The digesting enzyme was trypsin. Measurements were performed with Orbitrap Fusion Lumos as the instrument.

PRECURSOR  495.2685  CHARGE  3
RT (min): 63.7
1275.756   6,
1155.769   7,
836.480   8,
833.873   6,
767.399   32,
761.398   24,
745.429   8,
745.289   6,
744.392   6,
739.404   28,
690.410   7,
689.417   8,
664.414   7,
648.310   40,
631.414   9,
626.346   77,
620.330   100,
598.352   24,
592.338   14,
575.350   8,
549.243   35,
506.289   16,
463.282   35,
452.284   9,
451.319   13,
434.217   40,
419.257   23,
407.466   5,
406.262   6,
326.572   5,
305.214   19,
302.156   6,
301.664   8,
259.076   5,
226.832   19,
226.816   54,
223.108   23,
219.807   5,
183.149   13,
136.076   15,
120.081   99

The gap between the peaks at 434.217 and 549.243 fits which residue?
Gap of 115.026 observed, consistent with residue mass 115.027 for aspartate (D).

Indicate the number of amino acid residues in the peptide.
A total of 11 residues.

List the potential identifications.
[+304.2071]-TGYPLVDAGMR
Match confidence: very strong

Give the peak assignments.
ion	m/z
y4	434.217
y5	549.243
y6	648.310
y7	761.398
b1	406.262
b2	463.282
b3	626.346
b5	836.480
a3	598.352
immonium Y	136.076
tag ion	305.214

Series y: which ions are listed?
y4, y5, y6 and y7.